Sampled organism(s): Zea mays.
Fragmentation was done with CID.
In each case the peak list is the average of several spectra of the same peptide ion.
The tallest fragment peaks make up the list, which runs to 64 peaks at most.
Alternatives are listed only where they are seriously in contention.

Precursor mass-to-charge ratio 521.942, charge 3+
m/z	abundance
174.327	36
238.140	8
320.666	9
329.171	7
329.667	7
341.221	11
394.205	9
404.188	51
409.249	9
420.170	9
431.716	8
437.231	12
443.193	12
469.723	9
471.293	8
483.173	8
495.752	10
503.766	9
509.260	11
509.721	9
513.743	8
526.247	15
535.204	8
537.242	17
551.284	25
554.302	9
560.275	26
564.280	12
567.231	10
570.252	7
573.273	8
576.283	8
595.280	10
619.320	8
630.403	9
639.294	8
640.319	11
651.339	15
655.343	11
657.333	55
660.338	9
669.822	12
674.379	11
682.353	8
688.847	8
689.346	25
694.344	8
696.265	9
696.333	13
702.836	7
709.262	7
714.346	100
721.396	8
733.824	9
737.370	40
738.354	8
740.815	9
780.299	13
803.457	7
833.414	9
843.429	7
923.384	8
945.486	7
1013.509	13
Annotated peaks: 404.188 y3 +C[Carbamidomethyl]PK, 560.275 y5 +GV, 657.333 y6 +P, 329.171 y6++, 714.346 y7 +G, 1013.509 y9 +WL, 564.280 y10++ +N, 682.353 y12++ +VH, 437.231 b4, 551.284 b5 +N, 737.370 b6 +W, 640.319 y6-NH3, 320.666 y6-NH3++, 833.414 b7-NH3, 409.249 a4, 537.242 internal VHNW
Top candidate: TVVHNWLGPGVC[Carbamidomethyl]PK (almost certain, 99%)
Monoisotopic mass: 1562.8028 Da
Cleavages seen: 8 of 13